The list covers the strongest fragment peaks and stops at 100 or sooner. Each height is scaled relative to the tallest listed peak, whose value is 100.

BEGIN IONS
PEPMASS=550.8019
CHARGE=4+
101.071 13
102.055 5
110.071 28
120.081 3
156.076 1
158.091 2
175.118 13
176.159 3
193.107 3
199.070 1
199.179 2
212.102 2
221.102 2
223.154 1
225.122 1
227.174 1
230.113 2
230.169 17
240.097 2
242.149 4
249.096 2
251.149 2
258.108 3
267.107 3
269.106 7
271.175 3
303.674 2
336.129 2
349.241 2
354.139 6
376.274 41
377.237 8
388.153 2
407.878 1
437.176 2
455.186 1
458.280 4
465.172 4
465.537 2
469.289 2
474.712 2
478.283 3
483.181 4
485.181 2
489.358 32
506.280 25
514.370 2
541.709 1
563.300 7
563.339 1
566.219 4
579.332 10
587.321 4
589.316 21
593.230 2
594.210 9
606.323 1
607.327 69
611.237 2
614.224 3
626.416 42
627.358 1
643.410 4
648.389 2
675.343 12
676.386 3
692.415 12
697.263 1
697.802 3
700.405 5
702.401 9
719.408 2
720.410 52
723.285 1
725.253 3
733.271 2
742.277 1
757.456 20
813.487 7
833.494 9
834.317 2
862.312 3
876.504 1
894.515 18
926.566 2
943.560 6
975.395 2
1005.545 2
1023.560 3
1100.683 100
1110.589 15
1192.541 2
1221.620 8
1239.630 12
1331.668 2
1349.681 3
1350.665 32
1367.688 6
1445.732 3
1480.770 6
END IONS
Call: [TMT6plex]-FETLLQESEHMHIK[TMT6plex]
Chance of being right: 99%
Other candidates: none close
Chemical formula: C93[13C]8H160N22[15N]2O28S
Calculated monoisotopic mass: 2199.1764 Da
Precursor mass error: +1.0 ppm
Matched intensity: 70%
Backbone bonds with an ion: 13 of 13
Protein's organism: Nematostella vectensis
Residues whose order the peaks leave open: none
Marked peaks:
101.071 → immonium Q
102.055 → immonium E
110.071 → immonium H
120.081 → immonium F
199.179 → internal LL-CO
223.154 → internal HI-CO
227.174 → internal LL
230.113 → internal QE-CO
230.169 → cleaved tag
240.097 → internal QE-H2O
242.149 → internal LQ
249.096 → internal EH-H2O
251.149 → internal HI
258.108 → internal QE
267.107 → internal EH
269.106 → internal HM
336.129 → internal SEH-H2O
349.241 → a1
354.139 → internal SEH
376.274 → y1
377.237 → b1
478.283 → a2
483.181 → internal ESEH
485.181 → internal SEHM
489.358 → y2
506.280 → b2
579.332 → a3
589.316 → b3-H2O
607.327 → b3
626.416 → y3
675.343 → y9-H2O^2
692.415 → a4
702.401 → b4-H2O
720.410 → b4
757.456 → y4
833.494 → b5
894.515 → y5
1005.545 → y6-H2O
1023.560 → y6
1110.589 → y7
1221.620 → y8-H2O
1239.630 → y8
1349.681 → y9-H2O
1350.665 → y9-NH3
1367.688 → y9
1480.770 → y10

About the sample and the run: The sample was sourced from Nematostella vectensis. Conditions of this sample: material: decellularized mesoglea (extracellular matrix). Peptides were produced with trypsin as the protease. Instrument for these spectra: Q Exactive.